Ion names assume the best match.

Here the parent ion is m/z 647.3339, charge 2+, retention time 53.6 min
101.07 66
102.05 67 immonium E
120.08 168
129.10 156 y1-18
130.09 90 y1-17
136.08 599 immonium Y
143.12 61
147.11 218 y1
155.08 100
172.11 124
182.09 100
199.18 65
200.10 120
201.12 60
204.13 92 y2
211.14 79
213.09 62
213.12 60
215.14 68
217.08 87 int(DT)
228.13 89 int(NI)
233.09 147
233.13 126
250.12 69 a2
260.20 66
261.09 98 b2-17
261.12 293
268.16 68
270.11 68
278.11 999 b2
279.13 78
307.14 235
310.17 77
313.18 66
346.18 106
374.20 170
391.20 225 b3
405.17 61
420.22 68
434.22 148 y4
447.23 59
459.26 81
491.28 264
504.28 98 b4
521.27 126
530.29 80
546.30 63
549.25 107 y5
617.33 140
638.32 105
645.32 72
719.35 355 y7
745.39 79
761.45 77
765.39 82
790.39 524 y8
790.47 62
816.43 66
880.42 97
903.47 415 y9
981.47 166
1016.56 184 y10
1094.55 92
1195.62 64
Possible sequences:
1) YNILAGLDTEGK | 99%
Modifications: none
Intensity explained: 50%
Bonds covered: 8 of 11
Source protein: Proteasome subunit beta (LOC116289169, A0A6P8H9Q8)
Protein positions: 123-134
Precursor neutral mass: 1292.653 Da
Cleavage: one end was not made by the enzyme

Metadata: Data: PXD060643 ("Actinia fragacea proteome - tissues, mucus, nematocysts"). Origin (species): Actinia fragacea. Experimental condition: extract: SDT buffer protein extract, trypsin digest. Protease used: trypsin. Spectra were recorded on Q Exactive HF using HCD fragmentation.